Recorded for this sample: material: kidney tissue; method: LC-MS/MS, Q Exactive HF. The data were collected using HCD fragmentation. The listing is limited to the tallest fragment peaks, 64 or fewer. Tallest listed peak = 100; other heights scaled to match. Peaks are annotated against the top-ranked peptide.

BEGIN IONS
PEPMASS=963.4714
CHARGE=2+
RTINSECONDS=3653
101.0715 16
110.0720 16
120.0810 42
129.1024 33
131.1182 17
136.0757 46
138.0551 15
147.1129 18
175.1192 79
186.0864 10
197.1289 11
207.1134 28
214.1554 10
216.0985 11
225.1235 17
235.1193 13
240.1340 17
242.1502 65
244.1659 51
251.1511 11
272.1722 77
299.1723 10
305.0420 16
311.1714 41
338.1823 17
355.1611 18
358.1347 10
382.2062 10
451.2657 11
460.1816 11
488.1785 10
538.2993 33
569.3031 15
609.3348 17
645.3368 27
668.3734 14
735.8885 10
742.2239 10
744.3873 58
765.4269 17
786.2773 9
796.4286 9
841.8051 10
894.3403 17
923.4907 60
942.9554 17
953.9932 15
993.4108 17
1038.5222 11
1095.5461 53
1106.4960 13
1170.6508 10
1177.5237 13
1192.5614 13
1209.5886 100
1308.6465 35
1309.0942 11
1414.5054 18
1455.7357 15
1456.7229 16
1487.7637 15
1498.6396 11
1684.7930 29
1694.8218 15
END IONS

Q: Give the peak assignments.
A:
y(1) +R: 175.12
y(2) +Y: 338.18
y(3) +I: 451.27
y(4) +S: 538.30
y(5) +A: 609.33
y(7) +GV: 765.43
y(9) +GT: 923.49
y(10) +D: 1038.52
y(11) +G: 1095.55
y(12) +N: 1209.59
y(13) +V: 1308.65
y(14) +F: 1455.74
y(17) +GGD: 1684.79
b(2) +IQ: 242.15
b(3) +G: 299.17
y(12)-NH3: 1192.56
b(2)-NH3: 225.12
a(2): 214.16
QG internal: 186.09
GTG internal: 216.10
QGGD internal: 358.13
imm(Q): 101.07
imm(F): 120.08
imm(Y): 136.08

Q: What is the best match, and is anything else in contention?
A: {"IQGGDFVNGDGTGVASIYR": "near certain, 99%"}

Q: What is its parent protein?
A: Peptidyl-prolyl cis-trans isomerase H (PPIH, O43447), residues 74 to 92.

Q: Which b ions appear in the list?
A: b2 and b3.

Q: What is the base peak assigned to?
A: The peak at m/z 1209.5886 is assigned to y(12), which represents the last 12 residues (NGDGTGVASIYR), charge 1+.